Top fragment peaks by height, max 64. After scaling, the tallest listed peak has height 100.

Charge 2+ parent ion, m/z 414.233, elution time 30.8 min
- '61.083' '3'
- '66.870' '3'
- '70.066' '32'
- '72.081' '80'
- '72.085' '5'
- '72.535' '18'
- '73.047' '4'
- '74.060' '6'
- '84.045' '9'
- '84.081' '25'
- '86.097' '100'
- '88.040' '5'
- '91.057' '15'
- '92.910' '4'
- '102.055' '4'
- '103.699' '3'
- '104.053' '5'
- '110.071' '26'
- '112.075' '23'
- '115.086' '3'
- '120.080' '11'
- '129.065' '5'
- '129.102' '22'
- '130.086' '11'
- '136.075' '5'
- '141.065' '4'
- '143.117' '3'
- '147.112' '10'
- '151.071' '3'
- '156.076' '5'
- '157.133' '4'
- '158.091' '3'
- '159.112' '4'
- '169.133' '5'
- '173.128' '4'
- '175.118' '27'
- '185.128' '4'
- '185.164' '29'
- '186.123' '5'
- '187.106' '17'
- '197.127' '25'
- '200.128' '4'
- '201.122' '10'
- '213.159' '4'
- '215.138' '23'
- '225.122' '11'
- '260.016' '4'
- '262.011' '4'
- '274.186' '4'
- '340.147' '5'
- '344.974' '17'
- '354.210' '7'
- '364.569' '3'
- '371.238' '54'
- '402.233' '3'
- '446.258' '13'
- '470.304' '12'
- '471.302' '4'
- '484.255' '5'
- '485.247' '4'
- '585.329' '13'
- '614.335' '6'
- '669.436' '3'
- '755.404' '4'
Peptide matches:
1. ELDVPVR - 0.98
PTMs: none; Elemental formula: C36H62N10O12; Monoisotopic mass: 826.4549 Da; Explained intensity: 53%; Bonds covered: 5 of 6; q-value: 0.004; Protein: Glycogen synthase (glgA, A0A0K2GFS6); Protein positions: 301-307; Taxon: Nitrospira moscoviensis; Observed mass: 826.451 Da; Stretches of unproven order: E1-L2
Marked peaks:
- '61.083' '3' (n/a)
- '66.870' '3' (n/a)
- '70.066' '32' (immonium P)
- '72.081' '80' (immonium V)
- '72.085' '5' (n/a)
- '72.535' '18' (n/a)
- '73.047' '4' (n/a)
- '74.060' '6' (n/a)
- '84.045' '9' (immonium E-H2O)
- '84.081' '25' (n/a)
- '86.097' '100' (immonium L/I)
- '88.040' '5' (immonium D)
- '91.057' '15' (n/a)
- '92.910' '4' (n/a)
- '102.055' '4' (a1)
- '103.699' '3' (n/a)
- '104.053' '5' (n/a)
- '110.071' '26' (n/a)
- '112.075' '23' (n/a)
- '115.086' '3' (n/a)
- '120.080' '11' (n/a)
- '129.065' '5' (n/a)
- '129.102' '22' (n/a)
- '130.086' '11' (n/a)
- '136.075' '5' (n/a)
- '141.065' '4' (n/a)
- '143.117' '3' (n/a)
- '147.112' '10' (n/a)
- '151.071' '3' (n/a)
- '156.076' '5' (n/a)
- '157.133' '4' (n/a)
- '158.091' '3' (y1-NH3)
- '159.112' '4' (n/a)
- '169.133' '5' (int(VP-CO))
- '173.128' '4' (n/a)
- '175.118' '27' (y1)
- '185.128' '4' (n/a)
- '185.164' '29' (n/a)
- '186.123' '5' (n/a)
- '187.106' '17' (n/a)
- '197.127' '25' (int(VP))
- '200.128' '4' (n/a)
- '201.122' '10' (n/a)
- '213.159' '4' (n/a)
- '215.138' '23' (a2)
- '225.122' '11' (b2-H2O)
- '260.016' '4' (n/a)
- '262.011' '4' (n/a)
- '274.186' '4' (y2)
- '340.147' '5' (b3-H2O)
- '344.974' '17' (n/a)
- '354.210' '7' (y3-NH3)
- '364.569' '3' (n/a)
- '371.238' '54' (y3)
- '402.233' '3' (n/a)
- '446.258' '13' (n/a)
- '470.304' '12' (y4)
- '471.302' '4' (n/a)
- '484.255' '5' (n/a)
- '485.247' '4' (n/a)
- '585.329' '13' (y5)
- '614.335' '6' (n/a)
- '669.436' '3' (n/a)
- '755.404' '4' (n/a)

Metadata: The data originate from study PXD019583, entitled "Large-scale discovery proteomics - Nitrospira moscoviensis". Taxonomy: Nitrospira moscoviensis. Sample details: run type: fraction series; strain: M-1; genome: NZ_CP011801.1; material: cells; medium: NOB mineral salts medium with nitrite; setting: membrane bioreactor, steady state; extract: soluble protein fraction, high pH reversed-phase fractionated; fraction: high pH fraction 2. Proteolysis was carried out with trypsin. Data were collected on Q Exactive.